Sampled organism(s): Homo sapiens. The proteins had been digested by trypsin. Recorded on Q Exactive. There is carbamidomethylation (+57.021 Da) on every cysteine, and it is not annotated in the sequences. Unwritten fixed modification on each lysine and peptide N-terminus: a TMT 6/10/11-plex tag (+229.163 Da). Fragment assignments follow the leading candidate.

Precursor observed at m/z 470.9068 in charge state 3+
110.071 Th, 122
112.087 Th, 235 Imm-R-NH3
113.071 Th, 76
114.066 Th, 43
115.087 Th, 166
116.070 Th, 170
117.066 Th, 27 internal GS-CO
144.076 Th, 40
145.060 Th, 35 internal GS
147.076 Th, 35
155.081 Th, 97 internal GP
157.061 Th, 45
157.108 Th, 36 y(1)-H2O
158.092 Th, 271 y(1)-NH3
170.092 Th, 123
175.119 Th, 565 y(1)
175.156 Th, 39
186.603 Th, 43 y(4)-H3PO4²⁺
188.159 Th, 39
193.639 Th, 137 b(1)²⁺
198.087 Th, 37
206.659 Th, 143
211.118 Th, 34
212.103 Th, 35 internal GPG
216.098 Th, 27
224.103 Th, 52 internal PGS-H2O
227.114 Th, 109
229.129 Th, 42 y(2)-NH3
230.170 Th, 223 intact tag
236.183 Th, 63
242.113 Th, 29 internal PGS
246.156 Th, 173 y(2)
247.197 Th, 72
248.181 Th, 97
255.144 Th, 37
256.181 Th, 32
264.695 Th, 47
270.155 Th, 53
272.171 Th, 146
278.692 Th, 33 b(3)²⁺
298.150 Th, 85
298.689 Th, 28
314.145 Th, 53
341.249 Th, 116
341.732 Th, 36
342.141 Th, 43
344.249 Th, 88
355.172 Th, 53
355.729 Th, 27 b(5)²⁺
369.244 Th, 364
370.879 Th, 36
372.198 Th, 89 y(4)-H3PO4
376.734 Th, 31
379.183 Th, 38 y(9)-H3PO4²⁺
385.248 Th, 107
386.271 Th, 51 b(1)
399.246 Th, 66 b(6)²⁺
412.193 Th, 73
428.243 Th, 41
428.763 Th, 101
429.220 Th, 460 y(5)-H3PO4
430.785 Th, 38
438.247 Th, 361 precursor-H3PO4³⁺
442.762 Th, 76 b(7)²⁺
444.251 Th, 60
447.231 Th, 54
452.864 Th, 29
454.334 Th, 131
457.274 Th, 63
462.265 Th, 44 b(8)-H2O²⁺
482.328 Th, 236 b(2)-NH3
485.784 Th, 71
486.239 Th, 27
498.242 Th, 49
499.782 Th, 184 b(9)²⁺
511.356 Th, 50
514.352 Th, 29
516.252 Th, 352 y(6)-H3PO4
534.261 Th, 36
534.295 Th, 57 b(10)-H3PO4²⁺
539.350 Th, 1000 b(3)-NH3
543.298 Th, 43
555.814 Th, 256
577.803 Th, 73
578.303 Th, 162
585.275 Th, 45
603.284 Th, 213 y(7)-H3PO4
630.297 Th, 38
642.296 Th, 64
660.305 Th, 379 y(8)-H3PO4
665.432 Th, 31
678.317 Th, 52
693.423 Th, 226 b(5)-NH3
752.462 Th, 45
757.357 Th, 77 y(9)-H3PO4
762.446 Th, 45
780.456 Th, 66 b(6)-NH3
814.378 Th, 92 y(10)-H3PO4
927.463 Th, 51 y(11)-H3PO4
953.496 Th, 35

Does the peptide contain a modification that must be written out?
Yes. To report: phosphorylation on S10.

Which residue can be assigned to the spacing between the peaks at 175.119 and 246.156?
The residue mass of alanine (A) is 71.037, which matches the gap of 71.037.

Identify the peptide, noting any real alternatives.
RLGPGSSGGS[+79.9663]AR (0.85); alternatively RLGPGSS[+79.9663]GGSAR (0.15)
Localization is not certain.

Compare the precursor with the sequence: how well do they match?
Theoretical m/z 470.9066; mass error +0.5 ppm.